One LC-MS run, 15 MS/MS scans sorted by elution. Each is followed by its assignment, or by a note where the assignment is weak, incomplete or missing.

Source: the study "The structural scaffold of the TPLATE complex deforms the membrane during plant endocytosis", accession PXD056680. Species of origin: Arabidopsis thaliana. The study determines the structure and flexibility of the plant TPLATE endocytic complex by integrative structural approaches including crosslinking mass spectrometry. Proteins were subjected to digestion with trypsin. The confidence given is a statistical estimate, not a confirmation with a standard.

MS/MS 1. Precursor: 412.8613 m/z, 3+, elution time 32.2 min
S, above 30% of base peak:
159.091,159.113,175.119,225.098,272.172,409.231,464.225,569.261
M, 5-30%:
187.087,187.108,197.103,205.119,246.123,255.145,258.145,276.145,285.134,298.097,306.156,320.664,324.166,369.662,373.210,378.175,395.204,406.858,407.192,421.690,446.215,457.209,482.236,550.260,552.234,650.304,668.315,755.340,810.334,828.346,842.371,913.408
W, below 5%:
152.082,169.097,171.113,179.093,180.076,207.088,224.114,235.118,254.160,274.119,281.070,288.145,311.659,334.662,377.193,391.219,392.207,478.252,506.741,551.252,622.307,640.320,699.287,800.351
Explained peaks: 159.09: imm. W; 159.11: internal-SV-CO; 169.10: internal-SV-H2O; 171.11: internal-VA; 175.12: y(1); 187.11: internal-SV; 197.10: a(2); 205.12: y(3)^2; 207.09: b(2)-H2O; 225.10: b(2); 235.12: internal-HP; 246.12: internal-SW-CO; 254.16: y(2)-H2O; 255.15: y(2)-NH3; 258.15: internal-SVA; 272.17: y(2); 274.12: internal-SW; 285.13: y(4)^2; 298.10: internal-C[+57.0215]H; 306.16: b(3)-H2O; 324.17: b(3); 334.66: b(6)^2; 369.66: y(5)-NH3^2; 377.19: b(4)-H2O; 378.18: y(5)^2; 391.22: y(3)-H2O; 392.21: y(3)-NH3; 395.20: b(4); 406.86: prec-H2O^3; 407.19: prec-H2O^3 isotope; 409.23: y(3); 421.69: y(6)^2; 457.21: y(7)^2; 464.23: b(5)-H2O; 482.24: b(5); 506.74: y(8)^2; 550.26: y(9)^2; 551.25: y(4)-H2O; 552.23: y(4)-NH3; 569.26: y(4); 640.32: a(6); 650.30: b(6)-H2O; 668.32: b(6); 755.34: y(5); 800.35: a(7); 810.33: b(7)-H2O; 828.35: b(7); 842.37: y(6); 913.41: y(7)
Peptide: HSVASWC[+57.0215]HPR (confidence 0.99)
Elemental formula: C53H77N19O14S; Monoisotopic mass: 1235.5618 Da; Precursor mass error: +0.2 ppm; Explained intensity: 92%; Measured neutral mass: 1235.562 Da; Termini: one end was not made by the enzyme

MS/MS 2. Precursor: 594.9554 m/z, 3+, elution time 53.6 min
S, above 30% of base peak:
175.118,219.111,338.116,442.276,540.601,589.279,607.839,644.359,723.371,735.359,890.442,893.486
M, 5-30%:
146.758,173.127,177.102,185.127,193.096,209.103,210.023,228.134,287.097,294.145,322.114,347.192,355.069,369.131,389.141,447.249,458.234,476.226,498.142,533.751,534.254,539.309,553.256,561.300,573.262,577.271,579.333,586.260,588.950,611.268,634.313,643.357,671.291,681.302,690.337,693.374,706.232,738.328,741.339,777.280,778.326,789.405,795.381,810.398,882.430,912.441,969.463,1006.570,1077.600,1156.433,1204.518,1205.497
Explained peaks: 175.12: y(1); 185.13: internal-AI; 209.10: internal-AH; 228.13: internal-LN; 338.12: b(2); 347.19: y(6)^2; 369.13: internal-C[+57.0215]AH; 389.14: b(6)^2; 442.28: y(4); 447.25: y(8)^2; 498.14: b(3); 539.31: y(10)^2; 579.33: y(5); 588.95: prec-H2O^3; 589.28: prec-NH3^3; 607.84: y(11)^2; 643.36: y(12)^2; 671.29: b(11)^2; 693.37: y(6); 706.23: b(5); 723.37: y(13)^2; 777.28: b(6); 893.49: y(8); 1006.57: y(9); 1077.60: y(10); 1204.52: b(10)
Peptide: [+43.0058]-YMC[+57.0215]AHAISLNHPGIR (confidence 0.50)
Measured neutral mass: 1781.844 Da

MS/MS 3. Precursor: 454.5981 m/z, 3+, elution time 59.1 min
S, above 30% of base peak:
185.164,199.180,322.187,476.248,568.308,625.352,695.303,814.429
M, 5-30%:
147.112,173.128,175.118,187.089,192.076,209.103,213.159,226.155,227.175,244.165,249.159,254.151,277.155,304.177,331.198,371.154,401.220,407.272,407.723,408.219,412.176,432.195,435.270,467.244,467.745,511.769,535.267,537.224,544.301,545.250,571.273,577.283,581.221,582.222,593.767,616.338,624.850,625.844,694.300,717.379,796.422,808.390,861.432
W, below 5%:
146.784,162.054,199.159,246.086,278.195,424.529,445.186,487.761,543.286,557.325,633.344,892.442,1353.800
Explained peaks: 147.11: y(1); 199.18: a(2); 209.10: internal-AH; 226.16: y(2)-H2O; 227.18: b(2); 244.17: y(2); 322.19: internal-LAH; 331.20: y(3); 371.15: internal-PTD[+57.0215]; 407.72: y(7)^2; 435.27: internal-LLAH; 467.24: y(8)-H2O^2; 467.75: y(8)-H2O^2 isotope; 476.25: y(8)^2; 511.77: y(9)^2; 568.31: y(10)^2; 571.27: internal-PTD[+57.0215]IS; 616.34: y(5); 624.85: y(11)^2; 625.35: y(11)^2 isotope; 717.38: y(6); 796.42: y(7)-H2O; 814.43: y(7)
Peptide: LLLAHPTD[+57.0215]ISPK (confidence 0.75)
Measured neutral mass: 1360.772 Da

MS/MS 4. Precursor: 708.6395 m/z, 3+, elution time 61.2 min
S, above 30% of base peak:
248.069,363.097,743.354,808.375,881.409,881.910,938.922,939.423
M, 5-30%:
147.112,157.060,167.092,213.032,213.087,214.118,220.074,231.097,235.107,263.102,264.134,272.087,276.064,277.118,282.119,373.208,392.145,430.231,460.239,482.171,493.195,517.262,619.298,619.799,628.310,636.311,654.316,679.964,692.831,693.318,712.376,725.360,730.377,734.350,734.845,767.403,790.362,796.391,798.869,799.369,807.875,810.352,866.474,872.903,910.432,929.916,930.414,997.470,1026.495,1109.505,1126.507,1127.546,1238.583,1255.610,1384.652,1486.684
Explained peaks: 147.11: y(1); 213.09: internal-ET-H2O; 220.07: a(2); 231.10: internal-ET; 235.11: internal-DF-CO; 248.07: b(2); 263.10: internal-DF; 276.06: internal-C[+57.0215]D; 277.12: internal-FE; 282.12: internal-H[+57.0215]S; 363.10: b(3); 373.21: y(3); 392.15: internal-DFE; 460.24: y(4); 493.20: internal-DFET; 619.30: y(10)-H2O^2; 619.80: y(10)-NH3^2; 628.31: y(10)^2; 636.31: y(5)-H2O; 654.32: y(5); 692.83: y(11)^2; 734.35: y(12)-H2O^2; 734.85: y(12)-NH3^2; 743.35: y(12)^2; 767.40: y(6); 798.87: y(13)-H2O^2; 799.37: y(13)-H2O^2 isotope; 807.88: y(13)^2; 808.38: y(13)^2 isotope; 866.47: y(7); 872.90: y(14)-NH3^2; 881.41: y(14)^2; 881.91: y(14)^2 isotope; 929.92: y(15)-H2O^2; 930.41: y(15)-NH3^2; 938.92: y(15)^2; 939.42: y(15)^2 isotope; 1026.50: y(8); 1127.55: y(9); 1238.58: y(10)-NH3; 1255.61: y(10); 1384.65: y(11)
Peptide: SC[+57.0215]DFETEQTC[+57.0215]VLH[+57.0215]SPEK (confidence 0.70)
Measured neutral mass: 2122.897 Da

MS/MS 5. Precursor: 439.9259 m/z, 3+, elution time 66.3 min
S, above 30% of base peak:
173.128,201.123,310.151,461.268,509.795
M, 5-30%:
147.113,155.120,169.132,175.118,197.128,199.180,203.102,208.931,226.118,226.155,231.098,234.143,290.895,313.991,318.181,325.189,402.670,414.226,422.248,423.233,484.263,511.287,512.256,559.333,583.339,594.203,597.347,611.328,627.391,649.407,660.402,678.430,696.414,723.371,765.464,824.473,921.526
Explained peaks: 169.13: internal-VP-CO; 173.13: a(2); 175.12: y(1); 197.13: internal-VP; 201.12: b(2); 226.12: internal-PQ; 310.15: internal-ATH; 325.19: internal-PQV; 423.23: internal-LATH; 461.27: y(8)^2; 484.26: y(4); 509.80: y(9)^2; 559.33: y(10)^2; 597.35: y(5); 696.41: y(6); 824.47: y(7); 921.53: y(8)
Peptide: SLVPPQVLATHR (confidence 0.99)
Elemental formula: C59H100N18O16; Monoisotopic mass: 1316.7565 Da; Precursor mass error: -0.5 ppm; Explained intensity: 63%; Measured neutral mass: 1316.756 Da; Termini: one end was not made by the enzyme

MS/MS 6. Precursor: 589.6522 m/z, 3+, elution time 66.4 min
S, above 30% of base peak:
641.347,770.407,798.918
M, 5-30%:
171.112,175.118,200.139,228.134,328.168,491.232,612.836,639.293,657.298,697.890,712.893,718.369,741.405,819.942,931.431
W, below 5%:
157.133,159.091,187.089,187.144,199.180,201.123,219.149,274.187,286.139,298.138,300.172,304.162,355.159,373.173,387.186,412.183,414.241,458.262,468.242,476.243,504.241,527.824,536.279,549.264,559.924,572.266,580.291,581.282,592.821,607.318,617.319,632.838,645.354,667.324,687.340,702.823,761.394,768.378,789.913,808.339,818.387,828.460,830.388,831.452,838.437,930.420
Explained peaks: 171.11: b(2); 175.12: y(1); 201.12: internal-SL; 274.19: y(2); 286.14: b(3); 355.16: b(4)-H2O; 373.17: b(4); 468.24: b(5)-H2O; 536.28: y(9)^2; 592.82: y(10)^2; 632.84: y(11)-NH3^2; 641.35: y(11)^2; 697.89: y(12)^2; 741.41: y(13)^2; 789.91: y(14)-H2O^2; 798.92: y(14)^2
Peptide: AVDSLPLPRPSSSE[+57.0215]VR (confidence 0.70)
Measured neutral mass: 1765.935 Da

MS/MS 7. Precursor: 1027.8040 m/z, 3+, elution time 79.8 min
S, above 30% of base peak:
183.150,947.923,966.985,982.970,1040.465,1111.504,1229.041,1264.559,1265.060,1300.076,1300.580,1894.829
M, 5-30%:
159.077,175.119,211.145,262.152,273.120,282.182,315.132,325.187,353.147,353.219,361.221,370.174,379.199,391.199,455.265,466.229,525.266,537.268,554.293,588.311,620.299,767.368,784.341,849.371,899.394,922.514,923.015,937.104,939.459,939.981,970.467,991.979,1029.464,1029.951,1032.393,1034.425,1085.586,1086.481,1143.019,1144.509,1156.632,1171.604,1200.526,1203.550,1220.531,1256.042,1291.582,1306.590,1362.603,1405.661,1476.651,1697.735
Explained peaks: 159.08: b(2); 175.12: y(1); 183.15: internal-PI-CO; 211.15: internal-PI; 262.15: y(2); 273.12: b(3); 282.18: internal-PIA; 315.13: internal-AAGD; 325.19: internal-NPI; 353.15: b(4)-NH3; 353.22: internal-PIAA; 361.22: y(3); 370.17: b(4); 391.20: internal-INY; 466.23: b(5)-NH3; 525.27: internal-PIAAGD; 537.27: b(6)-NH3; 554.29: b(6); 620.30: y(6); 767.37: y(7); 899.39: y(17)^2; 937.10: y(27)^3; 947.92: y(18)^2; 1029.46: y(19)^2; 1040.47: y(10); 1086.48: y(20)^2; 1111.50: y(11); 1143.02: y(21)^2; 1200.53: y(22)^2; 1220.53: y(23)-NH3^2; 1229.04: y(23)^2; 1256.04: y(24)-NH3^2; 1264.56: y(24)^2; 1265.06: y(24)^2 isotope; 1300.08: y(25)^2; 1300.58: y(25)^2 isotope; 1362.60: y(13); 1476.65: y(14); 1894.83: y(18)
Peptide: SANPIAAGDINYPTGYNGH[+57.0215]AGSEFGSDVSR (confidence 0.75)
Measured neutral mass: 3080.390 Da

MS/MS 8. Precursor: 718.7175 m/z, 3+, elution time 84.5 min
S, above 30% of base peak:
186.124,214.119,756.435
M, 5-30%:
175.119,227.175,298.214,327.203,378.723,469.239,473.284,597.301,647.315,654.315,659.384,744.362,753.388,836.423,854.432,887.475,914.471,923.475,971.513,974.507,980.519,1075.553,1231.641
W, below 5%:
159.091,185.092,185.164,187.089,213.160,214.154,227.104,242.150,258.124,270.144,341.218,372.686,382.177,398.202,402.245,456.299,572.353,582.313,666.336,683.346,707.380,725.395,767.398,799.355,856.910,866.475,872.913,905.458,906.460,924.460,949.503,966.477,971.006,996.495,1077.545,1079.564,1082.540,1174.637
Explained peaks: 175.12: y(1); 185.09: internal-PS; 185.16: internal-VL-CO; 186.12: a(2); 213.16: internal-VL; 214.12: b(2); 242.15: internal-VAA; 270.14: internal-PAT; 327.20: b(3); 378.72: y(8)^2; 398.20: internal-PATQ; 402.25: y(4); 469.24: internal-PATQA; 473.28: y(5); 572.35: y(6); 597.30: internal-PATQAQ; 659.38: y(7); 707.38: b(7)-NH3; 756.44: y(8); 887.48: y(9); 905.46: y(19)-H2O^2; 906.46: b(9)-NH3; 914.47: y(19)^2; 971.01: y(20)^2; 971.51: y(20)^2 isotope; 974.51: y(10); 980.52: b(10); 1075.55: y(11); 1174.64: y(12); 1231.64: y(13)
Peptide: [+57.0215]-GVLPATQAQGVTSMPSVAAGVR (confidence 0.75)
Measured neutral mass: 2153.131 Da

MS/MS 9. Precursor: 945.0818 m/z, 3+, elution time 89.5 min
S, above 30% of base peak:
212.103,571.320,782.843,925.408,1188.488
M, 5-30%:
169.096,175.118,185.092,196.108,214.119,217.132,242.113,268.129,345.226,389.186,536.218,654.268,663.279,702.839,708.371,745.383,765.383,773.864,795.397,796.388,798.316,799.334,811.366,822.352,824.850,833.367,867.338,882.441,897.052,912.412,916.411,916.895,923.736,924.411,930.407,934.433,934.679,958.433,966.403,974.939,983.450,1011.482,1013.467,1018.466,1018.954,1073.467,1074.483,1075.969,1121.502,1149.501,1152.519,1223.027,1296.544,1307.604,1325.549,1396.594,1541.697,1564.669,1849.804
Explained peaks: 169.10: internal-PA; 175.12: y(1); 185.09: internal-PS; 196.11: y(3)-H2O^2; 214.12: a(2); 242.11: b(2); 389.19: b(3); 536.22: b(4); 654.27: y(11)-H2O^2; 663.28: y(11)^2; 782.84: y(14)^2; 798.32: b(6); 811.37: y(7); 824.85: y(15)-NH3^2; 833.37: y(15)^2; 867.34: b(7)-H2O; 916.41: y(17)-H2O^2; 916.90: y(17)-NH3^2; 925.41: y(17)^2; 958.43: y(8); 966.40: b(8)-H2O; 974.94: y(18)^2; 1018.47: y(19)^2; 1073.47: y(9); 1075.97: y(20)^2; 1149.50: y(21)^2; 1188.49: y(10); 1223.03: y(22)^2; 1296.54: y(23)^2; 1325.55: y(11); 1396.59: y(12); 1564.67: y(14); 1849.80: y(17)
Peptide: [+57.0215]-SPFM[+15.9949]FDSVPSTPAAHDDFSNNSFSR (confidence 0.70)
Measured neutral mass: 2832.224 Da

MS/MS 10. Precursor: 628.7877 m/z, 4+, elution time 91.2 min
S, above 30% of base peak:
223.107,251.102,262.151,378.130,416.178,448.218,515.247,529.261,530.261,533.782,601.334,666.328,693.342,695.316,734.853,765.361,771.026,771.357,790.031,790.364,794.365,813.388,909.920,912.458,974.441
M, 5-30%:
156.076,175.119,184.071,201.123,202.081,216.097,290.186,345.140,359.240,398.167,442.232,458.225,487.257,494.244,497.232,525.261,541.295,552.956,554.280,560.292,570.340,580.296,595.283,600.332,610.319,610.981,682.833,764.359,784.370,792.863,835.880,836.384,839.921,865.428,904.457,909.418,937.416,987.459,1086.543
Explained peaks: 175.12: y(1); 184.07: b(2)-H2O; 202.08: b(2); 216.10: y(4)-NH3^2; 262.15: y(2); 448.22: y(4); 525.26: y(9)^2; 595.28: y(5); 666.33: y(6); 695.32: b(7); 734.85: y(13)^2; 771.03: y(21)^3; 771.36: y(21)^3 isotope; 790.03: y(22)^3; 790.36: y(22)^3 isotope; 813.39: y(7); 835.88: y(15)^2; 836.38: y(15)^2 isotope; 909.42: y(16)^2; 912.46: y(8)
Peptide: [+57.0215]-SGGGIHEFSDSQFGHVFAFGESR (confidence 0.55); else SGGGIH[+57.0215]EFSDSQFGHVFAFGESR (confidence 0.15)
Measured neutral mass: 2511.122 Da

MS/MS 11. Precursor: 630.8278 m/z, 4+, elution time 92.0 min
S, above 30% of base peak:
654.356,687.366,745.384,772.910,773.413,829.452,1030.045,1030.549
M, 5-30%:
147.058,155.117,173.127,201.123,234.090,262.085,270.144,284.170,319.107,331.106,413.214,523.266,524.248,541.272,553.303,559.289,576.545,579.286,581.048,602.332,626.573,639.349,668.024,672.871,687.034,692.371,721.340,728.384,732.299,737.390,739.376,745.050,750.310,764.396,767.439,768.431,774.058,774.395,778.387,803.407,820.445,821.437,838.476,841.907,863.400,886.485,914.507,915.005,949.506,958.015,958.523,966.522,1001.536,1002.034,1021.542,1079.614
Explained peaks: none
Peptide: no reliable match
Measured neutral mass: 2519.282 Da

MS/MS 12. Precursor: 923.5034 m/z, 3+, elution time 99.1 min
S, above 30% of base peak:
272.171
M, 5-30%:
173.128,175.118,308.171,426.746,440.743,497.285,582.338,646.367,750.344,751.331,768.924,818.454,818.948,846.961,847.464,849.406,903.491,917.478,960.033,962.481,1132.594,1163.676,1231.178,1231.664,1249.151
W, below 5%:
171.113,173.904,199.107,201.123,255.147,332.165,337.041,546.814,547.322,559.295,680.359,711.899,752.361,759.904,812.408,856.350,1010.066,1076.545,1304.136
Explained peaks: 171.11: b(2); 175.12: y(1); 255.15: y(2)-NH3; 272.17: y(2); 308.17: b(3); 440.74: b(8)^2; 497.29: b(9)^2; 546.81: b(10)^2; 582.34: b(11)^2; 646.37: b(6); 711.90: b(14)^2; 750.34: y(6); 759.90: b(15)-H2O^2; 768.92: b(15)^2; 818.45: b(16)^2; 846.96: b(17)^2; 847.46: b(17)^2 isotope; 849.41: y(7); 903.49: b(18)^2; 917.48: prec-NH3^3; 960.03: b(19)^2; 962.48: y(8); 1132.59: y(10); 1163.68: b(11); 1231.66: y(11)
Peptide: VAHPLQPHLVATGTNVGIIVSEFDPR with an M+1 precursor (confidence 0.99)
Elemental formula: C125H199N35O36; Monoisotopic mass: 2766.4817 Da; Explained intensity: 76%; Measured neutral mass: 2767.488 Da (M+1 peak)

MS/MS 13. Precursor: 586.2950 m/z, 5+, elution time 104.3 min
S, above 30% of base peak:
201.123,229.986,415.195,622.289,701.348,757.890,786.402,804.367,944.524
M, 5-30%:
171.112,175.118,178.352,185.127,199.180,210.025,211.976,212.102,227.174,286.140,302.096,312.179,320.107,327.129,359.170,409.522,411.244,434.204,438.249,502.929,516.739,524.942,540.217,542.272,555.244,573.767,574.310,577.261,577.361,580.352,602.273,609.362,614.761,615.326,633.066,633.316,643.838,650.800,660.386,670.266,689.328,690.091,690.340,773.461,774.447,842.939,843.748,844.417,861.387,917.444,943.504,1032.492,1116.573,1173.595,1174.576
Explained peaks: 171.11: b(2); 175.12: y(1); 286.14: b(3); 312.18: y(2); 327.13: internal-PND; 411.24: y(3); 415.20: y(10)^3; 516.74: y(8)^2; 555.24: internal-PNDID; 573.77: y(9)^2; 574.31: y(4); 615.33: b(6)-H2O; 622.29: y(10)^2; 670.27: internal-PNDIDD; 689.33: y(5); 786.40: b(14)^2; 804.37: y(6); 842.94: b(15)^2; 843.75: y(21)^3; 917.44: y(7); 1032.49: y(8)
Peptide: GLDIPHVAH[+57.0215]VVNFDLPNDIDDYVHR (confidence 0.50); else GLDIPH[+57.0215]VAHVVNFDLPNDIDDYVHR (confidence 0.10); else GLDIPHVAHVVNFD[+57.0215]LPNDIDDYVHR (confidence 0.05)
Measured neutral mass: 2926.439 Da

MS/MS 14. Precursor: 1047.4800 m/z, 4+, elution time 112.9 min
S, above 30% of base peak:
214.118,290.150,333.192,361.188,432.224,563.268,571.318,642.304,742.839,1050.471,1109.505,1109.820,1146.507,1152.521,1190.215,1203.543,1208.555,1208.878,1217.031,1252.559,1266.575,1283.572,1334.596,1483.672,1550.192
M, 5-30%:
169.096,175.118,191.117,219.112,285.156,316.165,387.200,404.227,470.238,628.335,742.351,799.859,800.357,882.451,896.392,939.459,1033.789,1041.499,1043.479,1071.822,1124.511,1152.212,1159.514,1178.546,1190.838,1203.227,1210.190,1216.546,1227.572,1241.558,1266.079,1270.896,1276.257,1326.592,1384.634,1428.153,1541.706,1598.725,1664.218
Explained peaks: 175.12: y(1); 191.12: internal-AF-CO; 214.12: b(3); 219.11: internal-AF; 285.16: internal-VNA; 290.15: internal-AAF; 333.19: a(4); 361.19: b(4); 404.23: a(5); 432.22: b(5); 470.24: y(8)^2; 563.27: b(6); 571.32: y(5); 642.30: y(11)^2; 742.35: y(13)^2; 799.86: y(14)^2; 800.36: y(14)^2 isotope; 939.46: y(8); 1050.47: y(19)^2; 1109.51: y(30)^3; 1159.51: y(21)^2; 1208.88: y(33)^3; 1216.55: y(22)^2; 1252.56: y(34)^3; 1266.08: y(23)^2; 1266.58: y(11)-NH3; 1276.26: y(35)^3; 1334.60: y(24)^2; 1483.67: y(13); 1598.73: y(14)
Peptide: AAAFAMGLQDIDESVHVNAFSDALDDAETNESSH[+57.0215]PEGIR (confidence 0.35)
Measured neutral mass: 4185.891 Da

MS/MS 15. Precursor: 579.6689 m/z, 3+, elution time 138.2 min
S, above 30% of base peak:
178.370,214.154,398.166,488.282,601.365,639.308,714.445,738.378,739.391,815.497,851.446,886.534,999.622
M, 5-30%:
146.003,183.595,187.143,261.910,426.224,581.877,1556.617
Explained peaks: 214.15: a(2); 398.17: internal-GPQD; 488.28: y(4); 601.37: y(5); 639.31: b(6); 714.45: y(6); 738.38: b(7); 815.50: y(7); 886.53: y(8); 999.62: y(9)
Peptide: [+57.0215]-AIGPQDVLATLLNNLK (confidence 0.30); else AIGPQD[+57.0215]VLATLLNNLK (confidence 0.05)
Measured neutral mass: 1735.985 Da